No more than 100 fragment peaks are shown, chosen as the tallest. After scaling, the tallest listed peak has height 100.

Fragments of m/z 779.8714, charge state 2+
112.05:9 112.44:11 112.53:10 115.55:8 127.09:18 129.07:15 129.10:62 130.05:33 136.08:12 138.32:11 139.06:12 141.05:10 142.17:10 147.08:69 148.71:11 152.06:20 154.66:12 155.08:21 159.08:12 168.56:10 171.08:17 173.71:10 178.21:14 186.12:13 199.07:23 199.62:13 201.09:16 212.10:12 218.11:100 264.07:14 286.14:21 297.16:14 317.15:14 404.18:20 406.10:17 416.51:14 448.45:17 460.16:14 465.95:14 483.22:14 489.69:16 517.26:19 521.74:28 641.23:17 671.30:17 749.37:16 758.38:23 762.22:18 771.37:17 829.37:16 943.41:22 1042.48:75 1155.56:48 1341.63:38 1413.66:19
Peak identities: 147.08 is y1 | 218.11 is y2 | 404.18 is y4 | 517.26 is y5 | 671.30 is b6 | 829.37 is b8 | 943.41 is b9 | 1042.48 is b10 | 521.74 is b10++ | 1155.56 is b11 | 1341.63 is b13 | 129.07 is y1-H2O | 130.05 is y1-NH3 | 201.09 is y2-NH3 | 159.08 is int SA
Top hit: KDDPSQSANVLGEAQ, probability 0.99
Chemical formula: C63H103N19O27 | Bond coverage: 7 of 14 | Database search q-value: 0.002 | Organism: Staphylococcus aureus | Measured neutral mass: 1557.728 Da | Order not shown by the fragments: K1-Q6, S7-A8, G12-E13

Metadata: Taxon: Homo sapiens. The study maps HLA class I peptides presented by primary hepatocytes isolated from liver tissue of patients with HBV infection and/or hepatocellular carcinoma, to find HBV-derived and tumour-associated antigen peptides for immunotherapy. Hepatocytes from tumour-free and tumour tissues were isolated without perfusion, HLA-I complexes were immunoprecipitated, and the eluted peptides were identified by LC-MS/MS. Sample details: extract: HLA-I bound peptides (immunoprecipitation). Sample preparation did not include digestion with a protease. The measurements used Orbitrap Fusion Lumos as the mass spectrometer and HCD for fragmentation.